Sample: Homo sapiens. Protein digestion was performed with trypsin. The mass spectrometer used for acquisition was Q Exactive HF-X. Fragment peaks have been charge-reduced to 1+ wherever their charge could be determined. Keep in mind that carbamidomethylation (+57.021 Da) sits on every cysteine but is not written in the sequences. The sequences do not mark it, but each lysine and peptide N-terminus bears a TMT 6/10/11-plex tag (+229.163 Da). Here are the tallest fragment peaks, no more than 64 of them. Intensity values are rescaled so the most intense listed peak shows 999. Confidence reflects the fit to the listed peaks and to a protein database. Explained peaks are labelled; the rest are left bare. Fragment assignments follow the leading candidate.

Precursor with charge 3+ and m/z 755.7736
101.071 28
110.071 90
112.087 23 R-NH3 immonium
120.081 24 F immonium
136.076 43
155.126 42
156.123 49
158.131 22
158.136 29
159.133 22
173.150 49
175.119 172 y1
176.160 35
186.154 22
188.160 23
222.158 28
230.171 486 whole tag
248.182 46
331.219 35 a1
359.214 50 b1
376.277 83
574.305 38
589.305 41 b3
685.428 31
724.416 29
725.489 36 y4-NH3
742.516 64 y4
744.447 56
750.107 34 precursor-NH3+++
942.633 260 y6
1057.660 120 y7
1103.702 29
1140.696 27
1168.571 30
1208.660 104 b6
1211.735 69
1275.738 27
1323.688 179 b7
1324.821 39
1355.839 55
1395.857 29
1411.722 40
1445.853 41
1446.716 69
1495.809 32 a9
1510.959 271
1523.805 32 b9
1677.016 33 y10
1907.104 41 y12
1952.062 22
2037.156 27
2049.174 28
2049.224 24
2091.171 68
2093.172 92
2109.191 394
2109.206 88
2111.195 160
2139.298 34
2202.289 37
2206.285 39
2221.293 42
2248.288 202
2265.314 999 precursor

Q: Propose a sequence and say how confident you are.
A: ETEFKDDSLPIKR, near certain

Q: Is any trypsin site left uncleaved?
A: 2 in total, after K5 and K12.

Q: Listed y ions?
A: y1, y4, y6, y7, y10 and y12.

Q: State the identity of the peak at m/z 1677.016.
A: The peak at m/z 1677.016 belongs to y10, i.e. the last 10 residues (FKDDSLPIKR), charge 1+.